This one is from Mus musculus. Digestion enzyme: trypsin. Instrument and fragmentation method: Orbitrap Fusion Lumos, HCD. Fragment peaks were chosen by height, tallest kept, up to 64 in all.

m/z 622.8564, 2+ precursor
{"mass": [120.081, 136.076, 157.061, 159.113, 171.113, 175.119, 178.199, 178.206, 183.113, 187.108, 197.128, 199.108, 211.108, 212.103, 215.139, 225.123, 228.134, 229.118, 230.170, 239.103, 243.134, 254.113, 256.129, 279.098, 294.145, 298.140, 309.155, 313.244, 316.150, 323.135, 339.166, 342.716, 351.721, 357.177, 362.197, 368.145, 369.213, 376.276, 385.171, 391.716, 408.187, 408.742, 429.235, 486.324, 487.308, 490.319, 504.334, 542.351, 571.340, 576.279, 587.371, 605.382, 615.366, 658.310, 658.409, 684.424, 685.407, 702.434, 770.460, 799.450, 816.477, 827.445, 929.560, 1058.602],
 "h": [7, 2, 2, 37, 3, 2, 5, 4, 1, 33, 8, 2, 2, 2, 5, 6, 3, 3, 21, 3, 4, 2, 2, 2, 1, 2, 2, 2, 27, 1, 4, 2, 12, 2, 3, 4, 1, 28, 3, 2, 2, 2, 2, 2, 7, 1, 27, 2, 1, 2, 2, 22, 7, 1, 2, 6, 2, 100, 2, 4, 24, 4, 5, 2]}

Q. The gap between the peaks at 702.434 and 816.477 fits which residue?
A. The gap amounts to 114.043; the matching residue is asparagine (N) at residue mass 114.043.

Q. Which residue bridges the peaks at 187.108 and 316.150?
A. A residue mass of 129.043, that of glutamate (E), matches the observed gap of 129.042.

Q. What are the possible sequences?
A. SVELNPTQK[+229.1629]
Chance of being right: 99%
Other possibilities: none found

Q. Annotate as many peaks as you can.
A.
376.276: y(1)
504.334: y(2)
605.382: y(3)
702.434: y(4)
351.721: y(4)^2+
816.477: y(5)
408.742: y(5)^2+
929.560: y(6)
1058.602: y(7)
187.108: b(2)
316.150: b(3)
429.235: b(4)
486.324: y(2)-18
487.308: y(2)-17
587.371: y(3)-18
684.424: y(4)-18
685.407: y(4)-17
342.716: y(4)-18^2+
799.450: y(5)-17
298.140: b(3)-18
159.113: a(2)
171.113: int(PT-28)
199.108: int(PT)
211.108: int(VE-18)
212.103: int(NP)
215.139: int(EL-28)
225.123: int(EL-18)
228.134: int(LN)
229.118: int(VE)
243.134: int(EL)
339.166: int(ELN-18)
357.177: int(ELN)
230.170: intact tag

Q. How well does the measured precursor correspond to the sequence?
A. theoretical_mz=622.8560; error=+0.6 ppm.

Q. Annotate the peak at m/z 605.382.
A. m/z 605.382, ion y(3), the last 3 residues (TQK), charge 1+.